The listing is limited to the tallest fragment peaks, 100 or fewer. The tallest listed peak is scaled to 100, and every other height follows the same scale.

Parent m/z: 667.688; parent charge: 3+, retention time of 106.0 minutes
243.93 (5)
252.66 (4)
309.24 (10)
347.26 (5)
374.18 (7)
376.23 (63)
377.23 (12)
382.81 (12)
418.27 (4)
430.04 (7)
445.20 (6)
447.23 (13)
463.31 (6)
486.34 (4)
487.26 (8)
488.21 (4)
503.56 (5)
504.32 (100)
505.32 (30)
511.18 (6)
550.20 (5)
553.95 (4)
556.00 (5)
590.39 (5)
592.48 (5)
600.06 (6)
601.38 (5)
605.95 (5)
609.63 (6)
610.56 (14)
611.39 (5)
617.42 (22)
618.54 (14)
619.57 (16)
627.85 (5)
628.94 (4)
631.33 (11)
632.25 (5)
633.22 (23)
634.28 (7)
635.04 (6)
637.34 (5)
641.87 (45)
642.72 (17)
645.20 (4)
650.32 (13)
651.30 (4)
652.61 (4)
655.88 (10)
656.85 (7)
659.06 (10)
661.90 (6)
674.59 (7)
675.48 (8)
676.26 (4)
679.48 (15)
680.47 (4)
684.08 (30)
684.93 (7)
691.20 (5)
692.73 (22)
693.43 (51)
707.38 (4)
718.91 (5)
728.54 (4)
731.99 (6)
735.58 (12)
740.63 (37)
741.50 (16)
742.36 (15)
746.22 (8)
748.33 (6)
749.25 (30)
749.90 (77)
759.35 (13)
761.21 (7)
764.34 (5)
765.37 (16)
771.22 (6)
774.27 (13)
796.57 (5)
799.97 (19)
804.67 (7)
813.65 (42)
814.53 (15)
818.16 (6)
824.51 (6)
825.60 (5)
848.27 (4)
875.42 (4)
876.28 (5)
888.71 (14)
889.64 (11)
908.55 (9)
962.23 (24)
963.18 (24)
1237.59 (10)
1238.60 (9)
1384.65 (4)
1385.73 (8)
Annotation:
- 376.23: y1
- 504.32: y2
- 617.42: y3
- 309.24: y3^2+
- 764.34: y4
- 382.81: y4^2+
- 799.97: y11^2+
- 759.35: b7
- 1237.59: b11
- 619.57: b11^2+
- 1384.65: b12
- 692.73: b12^2+
- 749.25: b13^2+
- 813.65: b14^2+
- 486.34: y2-H2O
- 487.26: y2-NH3
- 610.56: b11-H2O^2+
- 684.08: b12-H2O^2+
- 740.63: b13-H2O^2+
- 377.23: y1 13C
- 505.32: y2 13C
- 1238.60: b11 13C
Putative IDs:
- SVTDSIRDEYAFLQK[+229.1629] (0.99)
Formula: C86[13C]4H142N21[15N]O29; Monoisotopic mass: 2000.0418 Da; Intensity explained: 40%; From protein: Dynamin-1-like protein (DNM1L, O00429); Organism: Homo sapiens; Stretches of unproven order: S1-D4, S5-R7, D8-A11

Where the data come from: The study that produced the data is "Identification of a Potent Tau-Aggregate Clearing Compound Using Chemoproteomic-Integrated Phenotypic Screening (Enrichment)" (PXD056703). Sample species: Homo sapiens. Live SH-SY5Y cells treated with probe (5 µM) ± competitor (25 µM) 30 min; lysis, CuAAC click to biotin-azide, MeOH/CHCl3 precipitation, reduction/alkylation, streptavidin enrichment, on-bead trypsin digestion, TMT labelling, fractionation; Orbitrap Fusion Lumos. Sample conditions: strain: SH-SY5Y; material: cell lysate; extract: streptavidin enrichment of probe-labelled proteins. The digesting enzyme was trypsin. Spectra from Orbitrap Fusion Lumos, fragmentation method CID. Fragment tolerance: 0.5 m/z.